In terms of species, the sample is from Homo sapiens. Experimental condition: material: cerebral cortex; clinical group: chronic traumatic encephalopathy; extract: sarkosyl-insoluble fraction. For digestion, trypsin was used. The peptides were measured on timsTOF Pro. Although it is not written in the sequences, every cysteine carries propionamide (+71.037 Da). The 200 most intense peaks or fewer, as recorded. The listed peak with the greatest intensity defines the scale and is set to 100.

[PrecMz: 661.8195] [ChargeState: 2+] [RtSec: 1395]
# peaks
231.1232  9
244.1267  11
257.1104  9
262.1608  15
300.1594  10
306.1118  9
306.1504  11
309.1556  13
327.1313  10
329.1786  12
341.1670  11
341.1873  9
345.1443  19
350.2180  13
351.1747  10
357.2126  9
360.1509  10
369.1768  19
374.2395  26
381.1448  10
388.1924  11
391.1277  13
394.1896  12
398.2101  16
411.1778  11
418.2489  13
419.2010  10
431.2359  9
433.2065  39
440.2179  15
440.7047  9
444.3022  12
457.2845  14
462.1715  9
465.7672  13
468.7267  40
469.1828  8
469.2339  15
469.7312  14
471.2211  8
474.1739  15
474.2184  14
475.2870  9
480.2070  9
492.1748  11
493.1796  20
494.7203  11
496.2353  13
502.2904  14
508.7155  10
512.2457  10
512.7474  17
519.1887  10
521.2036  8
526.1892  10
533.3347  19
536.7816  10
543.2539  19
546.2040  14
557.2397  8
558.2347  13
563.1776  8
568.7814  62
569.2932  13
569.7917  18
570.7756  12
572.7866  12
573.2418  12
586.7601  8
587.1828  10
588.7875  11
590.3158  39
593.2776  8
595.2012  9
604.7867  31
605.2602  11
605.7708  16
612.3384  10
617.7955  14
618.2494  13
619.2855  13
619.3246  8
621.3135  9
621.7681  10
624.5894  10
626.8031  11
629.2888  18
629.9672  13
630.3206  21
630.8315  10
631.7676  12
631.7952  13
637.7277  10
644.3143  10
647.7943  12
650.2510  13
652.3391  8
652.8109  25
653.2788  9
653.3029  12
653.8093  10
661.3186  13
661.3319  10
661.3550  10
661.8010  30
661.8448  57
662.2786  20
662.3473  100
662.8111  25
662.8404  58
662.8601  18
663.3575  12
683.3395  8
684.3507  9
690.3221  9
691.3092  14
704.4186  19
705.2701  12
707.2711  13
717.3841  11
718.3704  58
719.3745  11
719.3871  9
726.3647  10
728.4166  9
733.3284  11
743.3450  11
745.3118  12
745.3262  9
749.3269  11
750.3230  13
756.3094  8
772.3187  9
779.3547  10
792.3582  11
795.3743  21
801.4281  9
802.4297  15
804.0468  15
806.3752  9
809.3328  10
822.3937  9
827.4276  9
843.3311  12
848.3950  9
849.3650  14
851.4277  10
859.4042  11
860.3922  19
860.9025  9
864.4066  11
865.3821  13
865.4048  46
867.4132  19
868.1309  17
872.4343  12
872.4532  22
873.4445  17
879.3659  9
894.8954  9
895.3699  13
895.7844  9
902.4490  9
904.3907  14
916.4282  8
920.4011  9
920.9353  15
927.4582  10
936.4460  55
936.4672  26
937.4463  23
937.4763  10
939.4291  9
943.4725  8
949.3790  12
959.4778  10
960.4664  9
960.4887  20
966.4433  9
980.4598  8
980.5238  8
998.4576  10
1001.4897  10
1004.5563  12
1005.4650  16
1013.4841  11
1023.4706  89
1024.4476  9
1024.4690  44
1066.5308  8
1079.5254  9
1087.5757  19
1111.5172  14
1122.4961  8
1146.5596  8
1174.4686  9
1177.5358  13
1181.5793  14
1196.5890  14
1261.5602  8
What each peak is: 244.1267 [y(2)-NH3], 300.1594 [b(3)], 306.1118 [int(SAM[+15.9949])], 329.1786 [int(TIN)], 351.1747 [y(6)-NH3 2+], 357.2126 [y(3)-NH3], 369.1768 [b(4)-H2O], 374.2395 [y(3)], 391.1277 [int(M[+15.9949]QD)], 433.2065 [y(7) 2+], 440.2179 [b(5)-H2O], 457.2845 [y(4)-H2O], 468.7267 [y(8) 2+], 475.2870 [y(4)], 492.1748 [int(M[+15.9949]QDT)], 512.2457 [y(9) 2+], 536.7816 [y(10)-CH4SO 2+], 568.7814 [y(10) 2+], 590.3158 [y(5)], 605.2602 [b(6)], 652.8109 [prec-H2O 2+], 653.3029 [prec-NH3 2+], 653.8093 [prec-NH3 2+ iso1], 718.3704 [y(6)], 719.3745 [y(6) iso1], 733.3284 [b(7)], 865.4048 [y(7)], 936.4460 [y(8)], 937.4463 [y(8) iso1], 949.3790 [b(9)], 959.4778 [y(9)-CH4SO], 1005.4650 [y(9)-H2O], 1023.4706 [y(9)], 1024.4690 [y(9) iso1]
Leading candidate: ADISAM[+15.9949]QDTINK (prob. 99%)
Mods: oxidation on M6 | Elemental formula: C53H91N15O22S | Precursor mass error: +4.6 ppm | Bond coverage: 8 of 11 | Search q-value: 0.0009 | Organism: Homo sapiens | Neutral mass: 1321.624 Da | Stretches of unproven order: A1-D2, I10-K12